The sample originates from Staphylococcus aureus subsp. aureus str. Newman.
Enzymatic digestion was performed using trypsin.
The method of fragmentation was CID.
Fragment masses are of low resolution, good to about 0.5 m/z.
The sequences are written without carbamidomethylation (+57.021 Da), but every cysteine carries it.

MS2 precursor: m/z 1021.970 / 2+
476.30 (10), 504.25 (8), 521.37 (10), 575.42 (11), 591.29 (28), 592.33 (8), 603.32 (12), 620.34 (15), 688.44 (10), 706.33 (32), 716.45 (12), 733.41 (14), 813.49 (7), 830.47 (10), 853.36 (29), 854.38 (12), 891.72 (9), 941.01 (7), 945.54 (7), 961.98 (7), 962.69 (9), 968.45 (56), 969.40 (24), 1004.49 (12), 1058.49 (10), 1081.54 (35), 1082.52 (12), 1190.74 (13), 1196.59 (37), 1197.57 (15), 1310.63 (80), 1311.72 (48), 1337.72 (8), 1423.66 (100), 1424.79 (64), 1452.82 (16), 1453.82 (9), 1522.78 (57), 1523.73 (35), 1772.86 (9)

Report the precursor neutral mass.
In daltons, 2041.925, from (m/z − 1.00728) × 2.

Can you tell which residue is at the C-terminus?
It is arginine (R).

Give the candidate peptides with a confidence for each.
  YGSNVVLNDIDFDFGDSR[+10.0083] (99%)

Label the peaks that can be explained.
504.25 b5-NH3, 521.37 b5, 591.29 y5, 603.32 b6-NH3, 620.34 b6, 688.44 y6-H2O, 706.33 y6, 716.45 b7-NH3, 733.41 b7, 830.47 b8-NH3, 853.36 y7, 854.38 y7 M+1, 945.54 b9-NH3, 962.69 b9, 968.45 y8, 969.40 y8 M+1, 1058.49 b10-NH3, 1081.54 y9, 1082.52 y9 M+1, 1190.74 b11, 1196.59 y10, 1197.57 y10 M+1, 1310.63 y11, 1311.72 y11 M+1, 1337.72 b12, 1423.66 y12, 1424.79 y12 M+1, 1452.82 b13, 1453.82 b13 M+1, 1522.78 y13, 1523.73 y13 M+1

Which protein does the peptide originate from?
ABC transporter ATP-binding protein (NWMN_1867, A0A0H3K9G3), residues 10 to 27.

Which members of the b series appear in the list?
b5, b6, b7, b9, b11, b12 and b13.

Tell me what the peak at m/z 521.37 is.
m/z 521.37 is identified as b5, representing the first 5 residues (YGSNV), charge 1+.